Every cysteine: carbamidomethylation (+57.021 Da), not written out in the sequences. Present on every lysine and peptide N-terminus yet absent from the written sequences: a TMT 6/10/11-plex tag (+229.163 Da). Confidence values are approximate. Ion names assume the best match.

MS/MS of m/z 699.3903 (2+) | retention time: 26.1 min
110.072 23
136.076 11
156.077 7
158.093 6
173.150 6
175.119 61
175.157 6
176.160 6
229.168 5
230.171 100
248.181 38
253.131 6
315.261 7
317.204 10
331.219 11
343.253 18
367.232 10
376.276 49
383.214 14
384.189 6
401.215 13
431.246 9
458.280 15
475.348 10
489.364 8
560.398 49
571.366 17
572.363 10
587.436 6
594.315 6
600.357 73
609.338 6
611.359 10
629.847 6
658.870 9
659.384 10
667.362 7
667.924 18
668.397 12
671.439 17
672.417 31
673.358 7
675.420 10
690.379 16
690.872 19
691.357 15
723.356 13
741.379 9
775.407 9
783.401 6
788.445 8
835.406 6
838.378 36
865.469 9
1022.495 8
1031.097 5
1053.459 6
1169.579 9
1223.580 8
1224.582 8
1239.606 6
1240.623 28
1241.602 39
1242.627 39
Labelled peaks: y1 +K at 376.276, y2 +L at 489.364, y3 +A at 560.398, y4 +N[+0.9840] at 675.420, b1 +S at 317.204, b2 +N at 431.246, b3 +Y at 594.315, b4 +E at 723.356, b5 +N[+0.9840] at 838.378, b7 +AL at 1022.495, p-18(2+) at 690.379, p-17(2+) at 690.872, immonium Y at 136.076, tag ion at 230.171
Matches:
1. SNYEN[+0.9840]ALK, probability 99%
Calculated monoisotopic mass: 1396.7604 Da
Precursor error: +4.0 ppm
Share of listed intensity explained: 32%
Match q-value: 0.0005
Observed mass: 1396.766 Da
Order not shown by the fragments: none

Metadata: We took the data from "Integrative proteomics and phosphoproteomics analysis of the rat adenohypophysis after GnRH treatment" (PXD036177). Origin (species): Rattus norvegicus. Recorded for this sample: material: adenohypophysis; multiplexed conditions: negative control and GnRH (gonadorelin) treated. Protease: trypsin. For these measurements the instrument was Q Exactive HF and fragmentation was done by HCD.